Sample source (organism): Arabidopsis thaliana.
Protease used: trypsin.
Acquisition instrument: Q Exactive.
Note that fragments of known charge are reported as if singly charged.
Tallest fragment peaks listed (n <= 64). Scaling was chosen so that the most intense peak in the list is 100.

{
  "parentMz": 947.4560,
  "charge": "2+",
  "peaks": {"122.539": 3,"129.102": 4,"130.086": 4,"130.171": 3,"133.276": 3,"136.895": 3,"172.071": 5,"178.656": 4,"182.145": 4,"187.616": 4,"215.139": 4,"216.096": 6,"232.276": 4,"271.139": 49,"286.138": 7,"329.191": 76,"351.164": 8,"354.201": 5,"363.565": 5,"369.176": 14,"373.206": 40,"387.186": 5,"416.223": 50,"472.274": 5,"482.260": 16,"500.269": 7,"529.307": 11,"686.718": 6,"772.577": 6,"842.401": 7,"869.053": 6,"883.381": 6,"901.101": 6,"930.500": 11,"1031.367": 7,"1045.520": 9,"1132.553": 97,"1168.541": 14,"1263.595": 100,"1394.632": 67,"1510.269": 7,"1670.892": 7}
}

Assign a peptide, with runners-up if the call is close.
EGVTLMMSDSTNVLSPGR
Match probability: 0.99
Not ruled out: none found

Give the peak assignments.
y12+ = 1263.595, y11+ = 1132.553, y3+ = 329.191, y13+ = 1394.632, y4+ = 416.223, b5-H2O+ = 482.260, b4-H2O+ = 369.176, y5+ = 529.307, y9+ = 930.500, y10+ = 1045.520, b5+ = 500.269, b3+ = 286.138, int(TN) = 216.096, a5+ = 472.274, b4+ = 387.186, int(TL) = 215.139

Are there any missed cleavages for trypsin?
Count: 0.